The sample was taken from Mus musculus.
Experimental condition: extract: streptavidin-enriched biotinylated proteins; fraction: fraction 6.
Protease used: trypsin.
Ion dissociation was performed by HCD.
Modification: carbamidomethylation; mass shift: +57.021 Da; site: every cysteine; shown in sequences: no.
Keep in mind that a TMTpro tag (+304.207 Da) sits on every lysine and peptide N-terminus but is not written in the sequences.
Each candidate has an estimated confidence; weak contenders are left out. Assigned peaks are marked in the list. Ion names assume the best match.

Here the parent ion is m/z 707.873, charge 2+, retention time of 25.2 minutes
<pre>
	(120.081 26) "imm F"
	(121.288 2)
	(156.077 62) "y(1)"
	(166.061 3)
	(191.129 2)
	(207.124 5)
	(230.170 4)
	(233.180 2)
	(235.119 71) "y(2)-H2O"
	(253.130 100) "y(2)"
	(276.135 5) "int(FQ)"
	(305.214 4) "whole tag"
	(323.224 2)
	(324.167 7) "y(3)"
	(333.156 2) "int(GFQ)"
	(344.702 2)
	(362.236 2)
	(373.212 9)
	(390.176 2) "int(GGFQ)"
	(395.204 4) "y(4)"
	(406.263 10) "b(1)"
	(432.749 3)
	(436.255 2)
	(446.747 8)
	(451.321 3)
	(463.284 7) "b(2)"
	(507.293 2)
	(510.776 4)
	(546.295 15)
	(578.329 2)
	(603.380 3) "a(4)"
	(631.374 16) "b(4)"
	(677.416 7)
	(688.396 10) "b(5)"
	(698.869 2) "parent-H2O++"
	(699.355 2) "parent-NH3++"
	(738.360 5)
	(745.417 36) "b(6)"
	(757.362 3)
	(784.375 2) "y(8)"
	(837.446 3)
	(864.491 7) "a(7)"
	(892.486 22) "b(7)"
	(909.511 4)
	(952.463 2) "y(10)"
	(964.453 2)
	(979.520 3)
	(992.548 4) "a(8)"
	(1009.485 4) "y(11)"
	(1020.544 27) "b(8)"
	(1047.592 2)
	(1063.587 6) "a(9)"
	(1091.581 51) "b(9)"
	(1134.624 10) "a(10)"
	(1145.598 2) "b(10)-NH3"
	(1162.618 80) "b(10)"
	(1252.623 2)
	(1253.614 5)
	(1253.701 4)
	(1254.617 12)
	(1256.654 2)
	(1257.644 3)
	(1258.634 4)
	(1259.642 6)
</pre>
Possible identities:
* TGPAGGFQAAPH (firm)
Mods: only the fixed ones | Chemical formula: C57[13C]7H96N16[15N]2O18 | Calculated mass: 1413.7326 Da | Matched intensity: 81% | Backbone bonds with an ion: 10 of 11 | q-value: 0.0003 | Source protein: Rabphilin-3A (Rph3a, P47708) | Protein positions: 334-345 | Protein's organism: Mus musculus | Measured neutral mass: 1413.731 Da | Specificity: one end was not made by the enzyme